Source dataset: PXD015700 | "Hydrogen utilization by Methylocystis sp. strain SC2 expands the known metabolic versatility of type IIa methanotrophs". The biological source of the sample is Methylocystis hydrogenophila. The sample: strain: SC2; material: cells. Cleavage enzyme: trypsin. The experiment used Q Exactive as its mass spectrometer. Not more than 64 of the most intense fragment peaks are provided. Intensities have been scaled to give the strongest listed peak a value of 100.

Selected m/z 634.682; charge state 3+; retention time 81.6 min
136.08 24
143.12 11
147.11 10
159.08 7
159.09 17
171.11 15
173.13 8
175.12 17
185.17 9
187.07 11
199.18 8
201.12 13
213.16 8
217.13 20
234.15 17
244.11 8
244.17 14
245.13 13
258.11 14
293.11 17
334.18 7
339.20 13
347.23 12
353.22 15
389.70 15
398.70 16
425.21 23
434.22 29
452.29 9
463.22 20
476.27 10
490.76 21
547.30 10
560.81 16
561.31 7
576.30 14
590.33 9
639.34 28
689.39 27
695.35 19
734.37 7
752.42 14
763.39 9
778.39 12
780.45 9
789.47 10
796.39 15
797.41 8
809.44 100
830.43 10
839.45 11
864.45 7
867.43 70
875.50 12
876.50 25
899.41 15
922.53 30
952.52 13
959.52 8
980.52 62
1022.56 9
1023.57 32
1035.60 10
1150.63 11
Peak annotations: y1+ 147.11 | y2+ 234.15 | y3+ 347.23 | y4+ 476.27 | y5+ 639.34 | y6+ 752.42 | y7+ 809.44 | y8+ 922.53 | y9+ 1035.60 | b7+ 695.35 | b8++ 398.70 | b9+ 867.43 | b9++ 434.22 | b10+ 980.52 | b10++ 490.76 | b11++ 547.30 | b8-H2O+ 778.39 | b8-H2O++ 389.70 | b9-H2O++ 425.21 | a10+ 952.52 | internal-LG-CO 143.12 | internal-SA 159.08 | internal-LG 171.11 | internal-IS-CO 173.13 | internal-AD 187.07 | internal-IS 201.12 | internal-YE 293.11 | internal-GIY 334.18 | internal-GIYE 463.22 | immonium Y 136.08
What it could be:
1. ARPPSADTALLGIYEISK (confident)
Mods: none
Calculated mass: 1901.0258 Da
Matched intensity: 60%
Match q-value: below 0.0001
Measured neutral mass: 1901.024 Da